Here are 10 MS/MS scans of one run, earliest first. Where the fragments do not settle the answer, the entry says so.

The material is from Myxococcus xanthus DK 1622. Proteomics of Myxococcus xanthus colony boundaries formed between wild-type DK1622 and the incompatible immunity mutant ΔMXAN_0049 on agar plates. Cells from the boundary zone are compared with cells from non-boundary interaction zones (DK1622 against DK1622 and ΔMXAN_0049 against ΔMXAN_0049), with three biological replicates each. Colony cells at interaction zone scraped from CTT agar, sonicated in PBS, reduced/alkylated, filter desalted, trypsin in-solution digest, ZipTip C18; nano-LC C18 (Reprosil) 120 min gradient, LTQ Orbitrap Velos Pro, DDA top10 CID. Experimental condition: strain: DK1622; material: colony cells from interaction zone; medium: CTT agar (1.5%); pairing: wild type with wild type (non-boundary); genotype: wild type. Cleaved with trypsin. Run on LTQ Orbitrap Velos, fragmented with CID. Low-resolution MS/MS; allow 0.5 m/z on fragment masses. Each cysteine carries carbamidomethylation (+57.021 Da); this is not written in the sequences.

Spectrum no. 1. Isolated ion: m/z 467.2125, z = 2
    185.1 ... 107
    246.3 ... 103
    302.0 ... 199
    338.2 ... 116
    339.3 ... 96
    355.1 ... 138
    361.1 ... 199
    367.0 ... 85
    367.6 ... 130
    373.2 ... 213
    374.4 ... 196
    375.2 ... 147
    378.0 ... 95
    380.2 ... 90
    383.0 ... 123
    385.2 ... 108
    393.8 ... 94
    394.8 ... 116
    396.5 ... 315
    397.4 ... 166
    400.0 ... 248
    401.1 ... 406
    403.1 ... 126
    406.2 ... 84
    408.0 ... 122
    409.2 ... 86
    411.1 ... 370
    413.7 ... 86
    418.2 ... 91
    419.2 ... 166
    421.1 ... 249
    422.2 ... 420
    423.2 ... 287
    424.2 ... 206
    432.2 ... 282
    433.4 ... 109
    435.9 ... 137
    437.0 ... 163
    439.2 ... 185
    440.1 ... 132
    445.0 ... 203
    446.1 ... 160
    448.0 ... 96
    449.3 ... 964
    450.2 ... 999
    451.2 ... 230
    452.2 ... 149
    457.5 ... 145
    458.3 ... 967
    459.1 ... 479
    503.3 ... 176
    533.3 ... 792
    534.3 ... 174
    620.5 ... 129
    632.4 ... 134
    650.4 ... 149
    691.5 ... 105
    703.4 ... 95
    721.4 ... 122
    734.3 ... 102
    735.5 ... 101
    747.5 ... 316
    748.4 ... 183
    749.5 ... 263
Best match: ADDVDTAAR [40%]
Ion assignments: y2 (246.3) | b3 (302.0) | b4 (401.1) | y4 (418.2) | prec-H2O²⁺ (458.3) | y5 (533.3) | y5 iso1 (534.3) | y6 (632.4) | y7 (747.5) | y7 iso1 (748.4)

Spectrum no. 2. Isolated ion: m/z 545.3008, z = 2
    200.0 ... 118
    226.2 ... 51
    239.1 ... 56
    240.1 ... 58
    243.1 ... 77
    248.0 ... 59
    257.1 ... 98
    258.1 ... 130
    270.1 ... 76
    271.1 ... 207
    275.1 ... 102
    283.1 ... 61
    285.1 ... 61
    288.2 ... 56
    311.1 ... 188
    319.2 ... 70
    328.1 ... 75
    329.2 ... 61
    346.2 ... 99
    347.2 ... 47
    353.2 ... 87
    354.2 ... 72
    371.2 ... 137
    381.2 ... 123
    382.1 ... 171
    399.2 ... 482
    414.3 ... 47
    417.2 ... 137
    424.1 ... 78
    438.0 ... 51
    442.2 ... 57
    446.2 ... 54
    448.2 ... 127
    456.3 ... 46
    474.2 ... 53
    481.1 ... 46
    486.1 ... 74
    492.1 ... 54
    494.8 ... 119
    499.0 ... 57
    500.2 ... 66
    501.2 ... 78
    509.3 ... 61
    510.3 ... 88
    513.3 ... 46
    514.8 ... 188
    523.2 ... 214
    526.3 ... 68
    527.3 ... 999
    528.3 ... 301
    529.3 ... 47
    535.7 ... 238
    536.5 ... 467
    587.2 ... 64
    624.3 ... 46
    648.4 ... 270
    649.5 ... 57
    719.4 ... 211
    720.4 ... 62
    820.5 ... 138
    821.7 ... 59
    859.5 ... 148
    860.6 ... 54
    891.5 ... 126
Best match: TPATATVTATR [95%]
Theoretical neutral mass: 1088.5826 Da
Precursor mass error: +4.1 ppm
Intensity explained: 27%
Ion assignments: y2-H2O (258.1) | b3 (270.1) | y3 (347.2) | b4-H2O (353.2) | b4 (371.2) | b5 (442.2) | y4 (448.2) | y10²⁺ (494.8) | prec-H2O²⁺ (536.5) | b7-H2O (624.3) | y6 (648.4) | y6 iso1 (649.5) | y7 (719.4) | y7 iso1 (720.4) | y8 (820.5) | y9 (891.5)

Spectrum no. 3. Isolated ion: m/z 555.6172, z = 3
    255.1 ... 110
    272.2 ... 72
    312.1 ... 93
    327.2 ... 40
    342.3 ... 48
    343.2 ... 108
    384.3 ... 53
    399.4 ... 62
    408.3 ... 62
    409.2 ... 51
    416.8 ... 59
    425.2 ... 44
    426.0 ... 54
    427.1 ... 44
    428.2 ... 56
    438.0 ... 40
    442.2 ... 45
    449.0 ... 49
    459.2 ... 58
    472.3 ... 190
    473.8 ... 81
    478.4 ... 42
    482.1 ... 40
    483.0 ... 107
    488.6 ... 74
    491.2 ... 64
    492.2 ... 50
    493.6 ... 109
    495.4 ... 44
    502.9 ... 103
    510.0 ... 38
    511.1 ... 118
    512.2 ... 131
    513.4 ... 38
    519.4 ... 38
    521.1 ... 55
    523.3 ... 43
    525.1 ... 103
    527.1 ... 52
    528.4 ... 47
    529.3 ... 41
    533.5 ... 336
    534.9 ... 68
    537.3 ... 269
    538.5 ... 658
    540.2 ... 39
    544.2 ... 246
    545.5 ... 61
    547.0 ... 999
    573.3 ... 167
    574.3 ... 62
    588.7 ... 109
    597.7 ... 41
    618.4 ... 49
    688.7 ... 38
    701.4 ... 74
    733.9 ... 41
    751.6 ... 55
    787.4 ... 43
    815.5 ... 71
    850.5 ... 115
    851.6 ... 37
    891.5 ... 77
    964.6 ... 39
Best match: unassigned

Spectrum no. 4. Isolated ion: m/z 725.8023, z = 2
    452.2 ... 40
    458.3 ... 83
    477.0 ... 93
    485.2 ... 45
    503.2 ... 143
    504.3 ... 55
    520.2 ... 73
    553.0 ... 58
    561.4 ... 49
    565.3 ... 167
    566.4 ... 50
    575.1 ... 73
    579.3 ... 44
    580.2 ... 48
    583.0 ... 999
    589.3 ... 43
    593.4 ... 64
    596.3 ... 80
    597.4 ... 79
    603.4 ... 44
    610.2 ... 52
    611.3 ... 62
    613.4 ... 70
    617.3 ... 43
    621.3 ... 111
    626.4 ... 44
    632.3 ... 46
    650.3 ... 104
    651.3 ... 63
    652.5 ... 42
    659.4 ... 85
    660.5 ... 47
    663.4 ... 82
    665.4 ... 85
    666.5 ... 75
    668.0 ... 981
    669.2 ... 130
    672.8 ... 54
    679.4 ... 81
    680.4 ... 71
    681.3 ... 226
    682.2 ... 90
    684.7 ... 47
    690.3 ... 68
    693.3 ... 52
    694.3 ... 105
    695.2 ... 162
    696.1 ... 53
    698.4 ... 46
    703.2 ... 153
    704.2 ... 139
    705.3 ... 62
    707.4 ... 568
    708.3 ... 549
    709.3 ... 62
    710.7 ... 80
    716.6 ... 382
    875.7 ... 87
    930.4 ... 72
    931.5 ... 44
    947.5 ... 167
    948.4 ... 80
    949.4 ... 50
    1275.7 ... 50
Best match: no reliable match

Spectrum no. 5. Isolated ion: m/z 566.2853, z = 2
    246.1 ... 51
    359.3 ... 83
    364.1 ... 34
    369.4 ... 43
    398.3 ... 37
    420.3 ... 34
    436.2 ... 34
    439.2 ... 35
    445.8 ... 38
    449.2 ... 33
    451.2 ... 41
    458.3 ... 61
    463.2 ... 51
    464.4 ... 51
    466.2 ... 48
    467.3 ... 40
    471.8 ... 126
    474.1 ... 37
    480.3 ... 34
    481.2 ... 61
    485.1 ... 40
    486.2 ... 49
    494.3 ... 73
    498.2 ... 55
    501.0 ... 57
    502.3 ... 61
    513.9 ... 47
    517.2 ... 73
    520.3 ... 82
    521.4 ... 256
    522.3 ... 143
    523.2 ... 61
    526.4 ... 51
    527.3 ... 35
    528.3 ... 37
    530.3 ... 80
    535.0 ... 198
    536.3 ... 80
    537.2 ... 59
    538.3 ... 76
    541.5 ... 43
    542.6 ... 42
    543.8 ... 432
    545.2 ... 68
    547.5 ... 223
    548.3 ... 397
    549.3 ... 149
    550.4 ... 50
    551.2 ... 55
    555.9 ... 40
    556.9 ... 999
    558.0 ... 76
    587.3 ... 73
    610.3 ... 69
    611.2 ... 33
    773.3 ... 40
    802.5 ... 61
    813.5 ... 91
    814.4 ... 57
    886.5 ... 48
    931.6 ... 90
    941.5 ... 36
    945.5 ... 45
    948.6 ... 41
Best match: AEESQEVLAR [90%]
Theoretical neutral mass: 1130.5568 Da
Precursor mass error: -0.6 ppm
Intensity explained: 28%
Ion assignments: y2 (246.1) | y3 (359.3) | y4 (458.3) | a5 (517.2) | b5 (545.2) | prec-H2O²⁺ (556.9) | y5 (587.3) | b7 (773.3) | y7 (802.5) | b8 (886.5) | y8 (931.6)

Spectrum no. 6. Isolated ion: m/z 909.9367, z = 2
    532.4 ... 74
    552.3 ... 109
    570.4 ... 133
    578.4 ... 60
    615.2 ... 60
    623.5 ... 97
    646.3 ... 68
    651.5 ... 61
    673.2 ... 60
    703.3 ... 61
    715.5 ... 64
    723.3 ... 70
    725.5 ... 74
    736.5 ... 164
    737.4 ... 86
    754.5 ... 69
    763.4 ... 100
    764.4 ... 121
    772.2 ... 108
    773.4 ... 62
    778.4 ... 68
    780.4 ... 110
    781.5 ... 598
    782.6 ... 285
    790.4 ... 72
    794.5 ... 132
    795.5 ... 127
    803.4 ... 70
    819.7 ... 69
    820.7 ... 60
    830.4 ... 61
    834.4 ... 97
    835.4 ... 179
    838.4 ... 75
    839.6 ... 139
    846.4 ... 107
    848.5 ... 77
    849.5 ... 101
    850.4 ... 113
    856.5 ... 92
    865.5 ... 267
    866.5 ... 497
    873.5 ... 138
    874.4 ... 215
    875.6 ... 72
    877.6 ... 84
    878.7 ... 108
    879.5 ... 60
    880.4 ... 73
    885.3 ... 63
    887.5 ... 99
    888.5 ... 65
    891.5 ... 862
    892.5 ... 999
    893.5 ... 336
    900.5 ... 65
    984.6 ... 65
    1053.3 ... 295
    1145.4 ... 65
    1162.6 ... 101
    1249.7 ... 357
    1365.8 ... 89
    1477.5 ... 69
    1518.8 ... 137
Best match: NPESAAPPAPAQATSQPGQ [35%]
Ion assignments: b6-H2O (552.3) | b6 (570.4) | a8 (736.5) | b8 (764.4) | b9 (835.4) | y9 (887.5) | y9 iso1 (888.5) | y10 (984.6) | y13 (1249.7) | b16 (1518.8)

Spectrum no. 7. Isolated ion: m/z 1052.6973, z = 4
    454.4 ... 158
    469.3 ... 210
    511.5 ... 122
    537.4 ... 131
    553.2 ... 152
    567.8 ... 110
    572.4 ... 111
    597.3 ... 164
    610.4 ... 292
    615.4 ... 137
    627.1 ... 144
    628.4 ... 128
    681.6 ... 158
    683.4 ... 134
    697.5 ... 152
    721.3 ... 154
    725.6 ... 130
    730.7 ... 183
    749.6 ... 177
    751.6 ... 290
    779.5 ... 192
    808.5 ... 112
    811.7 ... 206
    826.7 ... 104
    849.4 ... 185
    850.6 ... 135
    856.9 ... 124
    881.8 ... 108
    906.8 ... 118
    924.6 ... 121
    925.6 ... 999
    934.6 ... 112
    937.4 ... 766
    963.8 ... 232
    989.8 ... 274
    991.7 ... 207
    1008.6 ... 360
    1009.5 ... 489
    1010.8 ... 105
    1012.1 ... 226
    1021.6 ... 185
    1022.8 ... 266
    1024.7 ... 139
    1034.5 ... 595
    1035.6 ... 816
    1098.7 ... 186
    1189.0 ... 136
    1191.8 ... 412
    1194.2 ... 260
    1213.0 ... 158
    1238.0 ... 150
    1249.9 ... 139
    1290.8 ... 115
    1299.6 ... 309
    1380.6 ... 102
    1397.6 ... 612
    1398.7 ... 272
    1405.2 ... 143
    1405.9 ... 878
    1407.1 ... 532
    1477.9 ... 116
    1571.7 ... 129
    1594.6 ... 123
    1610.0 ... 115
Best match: unassigned

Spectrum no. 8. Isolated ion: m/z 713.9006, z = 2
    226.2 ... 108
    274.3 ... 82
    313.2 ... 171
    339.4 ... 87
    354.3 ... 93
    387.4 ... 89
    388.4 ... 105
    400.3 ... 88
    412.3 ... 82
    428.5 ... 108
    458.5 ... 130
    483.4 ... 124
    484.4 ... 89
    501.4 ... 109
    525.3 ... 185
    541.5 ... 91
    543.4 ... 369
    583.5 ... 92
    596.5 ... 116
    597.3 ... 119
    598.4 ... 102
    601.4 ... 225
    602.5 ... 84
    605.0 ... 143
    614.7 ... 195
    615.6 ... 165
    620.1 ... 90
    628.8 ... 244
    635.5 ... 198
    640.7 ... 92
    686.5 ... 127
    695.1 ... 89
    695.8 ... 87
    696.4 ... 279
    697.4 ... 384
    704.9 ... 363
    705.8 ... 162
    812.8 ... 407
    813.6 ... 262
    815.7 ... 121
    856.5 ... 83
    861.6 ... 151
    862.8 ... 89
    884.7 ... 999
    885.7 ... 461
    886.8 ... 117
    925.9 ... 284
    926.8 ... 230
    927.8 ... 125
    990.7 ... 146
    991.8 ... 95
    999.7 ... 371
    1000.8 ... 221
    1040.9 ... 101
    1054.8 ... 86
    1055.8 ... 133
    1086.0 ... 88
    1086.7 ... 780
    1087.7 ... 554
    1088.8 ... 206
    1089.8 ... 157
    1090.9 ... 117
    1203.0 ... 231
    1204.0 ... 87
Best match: GLTTELALEAGPVR [55%]
Ion assignments: y2 (274.3) | y4 (428.5) | y6 (628.8) | b7 (686.5) | prec-H2O²⁺ (704.9) | y8 (812.8) | y8 iso1 (813.6) | y9 (925.9) | b10 (999.7) | b10 iso1 (1000.8) | y10 (1054.8)

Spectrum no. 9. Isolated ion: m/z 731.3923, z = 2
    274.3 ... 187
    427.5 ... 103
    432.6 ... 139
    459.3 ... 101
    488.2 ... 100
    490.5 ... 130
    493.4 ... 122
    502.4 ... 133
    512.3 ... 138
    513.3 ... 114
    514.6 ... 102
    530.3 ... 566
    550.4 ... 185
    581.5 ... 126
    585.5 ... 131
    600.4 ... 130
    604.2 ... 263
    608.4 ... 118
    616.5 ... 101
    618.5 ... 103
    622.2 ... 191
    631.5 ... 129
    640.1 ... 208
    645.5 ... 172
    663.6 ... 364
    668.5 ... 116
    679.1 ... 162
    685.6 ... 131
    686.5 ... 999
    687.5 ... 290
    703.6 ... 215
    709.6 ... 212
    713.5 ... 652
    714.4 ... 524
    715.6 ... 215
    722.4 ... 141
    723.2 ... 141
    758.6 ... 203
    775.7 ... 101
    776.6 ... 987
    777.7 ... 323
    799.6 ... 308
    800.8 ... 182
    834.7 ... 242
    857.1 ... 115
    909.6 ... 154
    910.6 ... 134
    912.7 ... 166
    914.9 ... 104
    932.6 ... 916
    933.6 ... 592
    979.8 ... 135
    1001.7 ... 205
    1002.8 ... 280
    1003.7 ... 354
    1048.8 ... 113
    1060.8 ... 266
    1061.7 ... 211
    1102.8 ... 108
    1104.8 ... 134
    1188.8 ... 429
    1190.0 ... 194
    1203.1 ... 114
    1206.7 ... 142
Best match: no peptide assigned

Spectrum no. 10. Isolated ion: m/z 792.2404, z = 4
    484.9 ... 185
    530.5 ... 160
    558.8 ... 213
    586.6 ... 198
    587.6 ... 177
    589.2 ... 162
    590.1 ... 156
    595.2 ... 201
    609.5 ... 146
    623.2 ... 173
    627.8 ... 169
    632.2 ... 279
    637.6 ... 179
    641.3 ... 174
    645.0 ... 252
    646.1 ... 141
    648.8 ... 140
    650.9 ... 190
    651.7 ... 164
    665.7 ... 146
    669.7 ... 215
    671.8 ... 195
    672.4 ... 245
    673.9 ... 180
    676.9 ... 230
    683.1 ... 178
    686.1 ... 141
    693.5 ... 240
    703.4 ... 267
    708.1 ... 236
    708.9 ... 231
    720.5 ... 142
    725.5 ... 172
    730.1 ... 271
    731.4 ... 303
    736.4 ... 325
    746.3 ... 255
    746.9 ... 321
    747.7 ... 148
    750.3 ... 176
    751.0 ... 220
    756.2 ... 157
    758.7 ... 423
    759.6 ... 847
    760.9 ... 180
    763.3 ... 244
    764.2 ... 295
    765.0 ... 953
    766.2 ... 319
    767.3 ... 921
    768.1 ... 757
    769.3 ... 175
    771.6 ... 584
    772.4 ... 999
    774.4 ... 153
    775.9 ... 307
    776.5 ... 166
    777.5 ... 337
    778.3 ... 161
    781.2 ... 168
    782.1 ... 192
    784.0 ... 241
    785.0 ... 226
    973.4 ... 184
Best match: no reliable match